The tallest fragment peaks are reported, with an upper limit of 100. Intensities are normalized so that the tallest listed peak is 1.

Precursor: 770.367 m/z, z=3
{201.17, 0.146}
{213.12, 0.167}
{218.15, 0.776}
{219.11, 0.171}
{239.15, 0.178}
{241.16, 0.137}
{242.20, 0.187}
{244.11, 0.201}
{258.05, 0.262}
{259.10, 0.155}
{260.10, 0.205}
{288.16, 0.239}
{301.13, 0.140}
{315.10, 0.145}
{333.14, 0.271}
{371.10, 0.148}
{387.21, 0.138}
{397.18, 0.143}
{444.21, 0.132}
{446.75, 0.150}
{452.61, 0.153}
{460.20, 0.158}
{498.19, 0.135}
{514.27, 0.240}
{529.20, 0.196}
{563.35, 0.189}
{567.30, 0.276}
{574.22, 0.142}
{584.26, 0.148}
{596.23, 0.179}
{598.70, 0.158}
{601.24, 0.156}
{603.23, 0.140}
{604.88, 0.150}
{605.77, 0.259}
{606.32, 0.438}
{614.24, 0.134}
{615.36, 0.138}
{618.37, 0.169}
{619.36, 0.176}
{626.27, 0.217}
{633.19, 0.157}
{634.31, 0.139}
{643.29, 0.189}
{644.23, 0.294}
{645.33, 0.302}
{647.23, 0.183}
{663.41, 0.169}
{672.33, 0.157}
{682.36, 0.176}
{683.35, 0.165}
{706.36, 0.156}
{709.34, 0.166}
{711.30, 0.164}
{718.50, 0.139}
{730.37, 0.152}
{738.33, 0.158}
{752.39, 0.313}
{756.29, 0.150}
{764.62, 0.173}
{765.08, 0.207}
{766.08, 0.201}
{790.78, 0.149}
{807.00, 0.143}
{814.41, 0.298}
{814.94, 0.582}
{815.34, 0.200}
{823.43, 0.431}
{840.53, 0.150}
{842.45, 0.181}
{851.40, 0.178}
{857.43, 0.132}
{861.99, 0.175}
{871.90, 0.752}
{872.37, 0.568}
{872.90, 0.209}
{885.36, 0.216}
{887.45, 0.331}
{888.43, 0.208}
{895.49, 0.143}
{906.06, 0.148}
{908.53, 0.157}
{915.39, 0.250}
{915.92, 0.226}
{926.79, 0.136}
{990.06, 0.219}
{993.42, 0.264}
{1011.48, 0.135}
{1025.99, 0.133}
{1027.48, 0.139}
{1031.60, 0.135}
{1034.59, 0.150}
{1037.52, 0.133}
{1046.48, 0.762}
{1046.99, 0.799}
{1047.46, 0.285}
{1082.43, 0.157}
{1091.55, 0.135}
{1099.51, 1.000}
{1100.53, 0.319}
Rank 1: VREEEIEVDSRVADN(deam)SFDAK [highly likely, 90%]
Chemical formula: C96H153N27O39 | Calculated monoisotopic mass: 2308.0819 Da | Backbone bonds with an ion: 11 of 19 | Taxon: Homo sapiens | Order not shown by the fragments: V1-R2, V8-D9, S10-D14, A19-K20
Fragment matches: 1099.51: b9 | 218.15: y2 | 1046.48: b18(2+) | 871.90: b15(2+) | 1100.53: b9 iso1 | 814.41: b14(2+) | 567.30: y5 | 333.14: y3 | 605.77: y11(2+) | 915.39: b16(2+) | 514.27: b4 | 626.27: b5-17 | 885.36: b7 | 643.29: b5 | 239.15: b2-17 | 682.36: y6 | 738.33: b6-18 | 756.29: b6 | 201.17: y2-17 | 1027.48: y18(2+)

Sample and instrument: This one is from Homo sapiens. Sample conditions: strain: HEK293A; material: cells; genotype: co-transfected NTD-RRP1B and CTD-PP1g split TurboID; treatment: biotin labeling; time: 4 h biotin labeling; extract: streptavidin affinity purification, on-bead digestion. The digesting enzyme was trypsin. Acquisition details: instrument LTQ Orbitrap, fragmentation HCD. Expect fragment mass errors of up to 0.5 m/z.